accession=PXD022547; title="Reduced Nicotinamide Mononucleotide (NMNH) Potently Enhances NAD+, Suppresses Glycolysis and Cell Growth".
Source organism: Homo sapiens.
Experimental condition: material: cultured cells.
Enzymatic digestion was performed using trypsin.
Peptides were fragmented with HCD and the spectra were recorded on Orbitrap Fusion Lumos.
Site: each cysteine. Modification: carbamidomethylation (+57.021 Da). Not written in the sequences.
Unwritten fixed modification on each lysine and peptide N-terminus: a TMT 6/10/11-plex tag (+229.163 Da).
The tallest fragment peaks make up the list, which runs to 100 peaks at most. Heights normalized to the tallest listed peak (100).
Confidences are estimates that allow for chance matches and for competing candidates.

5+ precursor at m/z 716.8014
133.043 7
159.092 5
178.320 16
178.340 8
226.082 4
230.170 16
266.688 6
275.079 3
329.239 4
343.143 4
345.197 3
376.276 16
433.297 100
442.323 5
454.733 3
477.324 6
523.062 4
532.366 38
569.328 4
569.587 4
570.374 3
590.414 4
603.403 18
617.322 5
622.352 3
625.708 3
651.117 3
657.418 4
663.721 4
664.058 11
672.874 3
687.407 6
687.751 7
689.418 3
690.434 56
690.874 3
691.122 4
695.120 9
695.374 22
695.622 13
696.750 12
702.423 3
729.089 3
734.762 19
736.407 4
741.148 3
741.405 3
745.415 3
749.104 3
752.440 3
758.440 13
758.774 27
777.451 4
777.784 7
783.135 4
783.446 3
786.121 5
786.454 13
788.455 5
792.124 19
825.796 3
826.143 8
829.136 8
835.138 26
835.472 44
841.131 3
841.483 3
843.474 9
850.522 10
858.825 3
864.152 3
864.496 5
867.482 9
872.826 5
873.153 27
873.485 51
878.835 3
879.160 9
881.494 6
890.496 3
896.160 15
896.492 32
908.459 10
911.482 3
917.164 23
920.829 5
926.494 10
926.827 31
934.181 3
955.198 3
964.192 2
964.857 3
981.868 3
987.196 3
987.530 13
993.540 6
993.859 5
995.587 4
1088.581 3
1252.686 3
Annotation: 433.30 is y2, 690.43 is y5, 873.49 is b18³⁺ isotope, 835.47 is b17³⁺ isotope, 532.37 is y3, 926.83 is b19³⁺ isotope, 873.15 is b18³⁺, 758.77 is b15³⁺ isotope, 835.14 is b17³⁺, 792.12 is b16³⁺, 734.76 is b14³⁺, 603.40 is y4, 230.17 is cleaved tag, 376.28 is y1, 758.44 is b15³⁺, 696.75 is b13³⁺, 926.49 is b19³⁺, 843.47 is b6, 133.04 is imm. C(cam), 266.69 is y3²⁺, 442.32 is b2, 329.24 is b1, 663.72 is b12³⁺, 657.42 is b4, 625.71 is b11³⁺, 964.19 is b20³⁺
Rank 1: VIQSADSKTKENVNATENCISAVGK
Confidence: 99%
Other candidates: none found
Formula: C141[13C]16H267N37[15N]4O50S
Monoisotopic mass: 3578.9749 Da
Precursor mass error: -1.2 ppm
Explained intensity: 56%
Cleavages seen: 18 of 24
Source protein: Importin-5 (IPO5, O00410)
Protein's organism: Homo sapiens
Precursor neutral mass: 3578.971 Da